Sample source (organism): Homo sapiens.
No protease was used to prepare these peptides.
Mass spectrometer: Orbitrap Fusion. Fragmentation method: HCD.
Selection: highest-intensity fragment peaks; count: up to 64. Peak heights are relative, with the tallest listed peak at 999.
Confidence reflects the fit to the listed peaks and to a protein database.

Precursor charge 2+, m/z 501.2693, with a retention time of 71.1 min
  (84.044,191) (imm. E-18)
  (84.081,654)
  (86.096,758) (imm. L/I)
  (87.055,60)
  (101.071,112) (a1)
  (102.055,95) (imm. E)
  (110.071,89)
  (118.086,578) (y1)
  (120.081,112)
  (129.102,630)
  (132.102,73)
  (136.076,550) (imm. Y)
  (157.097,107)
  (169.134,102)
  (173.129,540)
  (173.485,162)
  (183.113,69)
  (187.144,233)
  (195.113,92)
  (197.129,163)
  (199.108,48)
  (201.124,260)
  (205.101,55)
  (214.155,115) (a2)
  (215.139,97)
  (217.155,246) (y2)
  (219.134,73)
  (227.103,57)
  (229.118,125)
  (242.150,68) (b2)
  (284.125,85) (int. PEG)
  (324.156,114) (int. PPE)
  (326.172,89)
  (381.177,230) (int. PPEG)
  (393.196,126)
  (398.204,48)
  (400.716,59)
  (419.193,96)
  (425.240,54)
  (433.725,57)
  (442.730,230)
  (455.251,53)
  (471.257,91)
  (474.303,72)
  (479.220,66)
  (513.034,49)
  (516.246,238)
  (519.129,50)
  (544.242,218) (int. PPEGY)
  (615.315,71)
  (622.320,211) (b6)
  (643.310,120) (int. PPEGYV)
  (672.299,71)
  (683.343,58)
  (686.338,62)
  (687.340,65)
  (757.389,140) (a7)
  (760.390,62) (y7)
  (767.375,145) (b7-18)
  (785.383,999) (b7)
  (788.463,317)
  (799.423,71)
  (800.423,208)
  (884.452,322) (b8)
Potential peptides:
1. QLPPEGYVV, probability 95%
PTMs: none
Elemental formula: C47H72N10O14
Calculated monoisotopic mass: 1000.5229 Da
Intensity explained: 47%
Order not shown by the fragments: Q1-L2, P3-G6